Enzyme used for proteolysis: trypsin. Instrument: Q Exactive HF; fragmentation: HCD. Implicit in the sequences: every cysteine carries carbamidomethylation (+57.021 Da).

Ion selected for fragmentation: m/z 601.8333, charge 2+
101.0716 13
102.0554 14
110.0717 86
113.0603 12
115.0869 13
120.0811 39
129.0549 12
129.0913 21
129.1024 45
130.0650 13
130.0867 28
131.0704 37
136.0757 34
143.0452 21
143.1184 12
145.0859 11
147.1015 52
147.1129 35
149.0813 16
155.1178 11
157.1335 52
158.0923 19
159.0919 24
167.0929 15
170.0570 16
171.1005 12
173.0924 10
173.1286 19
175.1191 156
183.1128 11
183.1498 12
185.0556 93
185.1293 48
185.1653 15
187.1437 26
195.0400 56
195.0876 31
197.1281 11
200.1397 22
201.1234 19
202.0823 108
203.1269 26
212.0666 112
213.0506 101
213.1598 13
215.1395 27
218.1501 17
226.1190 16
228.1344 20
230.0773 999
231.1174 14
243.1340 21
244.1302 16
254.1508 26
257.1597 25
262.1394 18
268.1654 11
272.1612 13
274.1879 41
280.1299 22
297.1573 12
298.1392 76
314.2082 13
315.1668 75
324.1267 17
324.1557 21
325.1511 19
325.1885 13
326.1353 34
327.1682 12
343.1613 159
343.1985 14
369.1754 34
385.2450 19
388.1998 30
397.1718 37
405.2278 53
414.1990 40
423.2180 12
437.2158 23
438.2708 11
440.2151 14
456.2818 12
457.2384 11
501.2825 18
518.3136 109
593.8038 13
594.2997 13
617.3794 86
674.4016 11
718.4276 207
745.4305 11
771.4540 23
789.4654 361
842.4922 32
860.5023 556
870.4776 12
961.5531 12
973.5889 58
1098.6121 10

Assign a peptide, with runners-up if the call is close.
DNIAATVLMVR
Assignment confidence: 0.99

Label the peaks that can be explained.
157.1335 (int. IA-CO); 158.0923 (y(1)-NH3+); 173.0924 (int. AT); 173.1286 (int. TV-CO); 175.1191 (y(1)+); 183.1128 (int. TV-H2O); 185.1293 (int. IA); 185.1653 (int. VL-CO); 200.1397 (int. NI-CO); 201.1234 (int. TV); 202.0823 (a(2)+); 212.0666 (b(2)-H2O+); 213.0506 (b(2)-NH3+); 213.1598 (int. VL); 226.1190 (int. AAT-H2O); 228.1344 (int. NI); 230.0773 (b(2)+); 231.1174 (int. MV); 244.1302 (int. AAT); 254.1508 (int. ATV-H2O); 257.1597 (y(2)-NH3+); 272.1612 (int. ATV); 274.1879 (y(2)+); 314.2082 (int. TVL); 315.1668 (a(3)+); 325.1511 (b(3)-H2O+); 326.1353 (b(3)-NH3+); 343.1613 (b(3)+); 343.1985 (int. AATV); 385.2450 (int. ATVL); 388.1998 (y(3)-NH3+); 397.1718 (b(4)-NH3+); 405.2278 (y(3)+); 414.1990 (b(4)+); 501.2825 (y(4)-NH3+); 518.3136 (y(4)+); 617.3794 (y(5)+); 718.4276 (y(6)+); 771.4540 (y(7)-H2O+); 789.4654 (y(7)+); 842.4922 (y(8)-H2O+); 860.5023 (y(8)+); 973.5889 (y(9)+)

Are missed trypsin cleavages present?
Count: 0.